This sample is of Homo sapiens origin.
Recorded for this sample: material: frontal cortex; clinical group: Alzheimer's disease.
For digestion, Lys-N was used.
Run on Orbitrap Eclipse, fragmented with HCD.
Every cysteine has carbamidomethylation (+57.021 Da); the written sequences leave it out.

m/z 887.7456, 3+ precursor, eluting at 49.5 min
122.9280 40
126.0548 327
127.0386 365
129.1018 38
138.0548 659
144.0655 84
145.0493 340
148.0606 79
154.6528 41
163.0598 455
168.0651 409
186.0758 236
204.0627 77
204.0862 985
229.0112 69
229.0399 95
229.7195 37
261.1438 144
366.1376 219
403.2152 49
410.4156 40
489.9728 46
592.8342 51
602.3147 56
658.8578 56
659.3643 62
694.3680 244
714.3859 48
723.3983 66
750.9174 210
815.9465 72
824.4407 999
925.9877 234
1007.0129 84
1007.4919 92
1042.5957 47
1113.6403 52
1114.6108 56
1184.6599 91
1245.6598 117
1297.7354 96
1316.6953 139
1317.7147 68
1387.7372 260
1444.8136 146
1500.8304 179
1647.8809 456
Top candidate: KN(+1216.42)STKQEILAALE, 90%
Chemical formula: C108H185N19O57 | Theoretical neutral mass: 2660.2162 Da | Mass error: -0.5 ppm | Bond coverage: 5 of 12 | Protein: Prosaposin (PSAP, P07602)
What each peak is: 138.0548 is oxonium HexNAc fragment | 144.0655 is oxonium HexNAc fragment | 148.0606 is y1 | 168.0651 is oxonium HexNAc-2H2O | 186.0758 is oxonium HexNAc-H2O | 204.0862 is oxonium HexNAc | 261.1438 is y2 | 366.1376 is oxonium HexHexNAc | 403.2152 is y4 | 592.8342 is b11^2 | 658.8578 is y12^2 | 659.3643 is y12^2 M+1 | 824.4407 is Y1^2 | 925.9877 is Y2^2 | 1007.0129 is Y3^2 | 1042.5957 is b9 | 1113.6403 is b10 | 1184.6599 is b11 | 1297.7354 is b12 | 1316.6953 is y12 | 1444.8136 is Y0 | 1647.8809 is Y1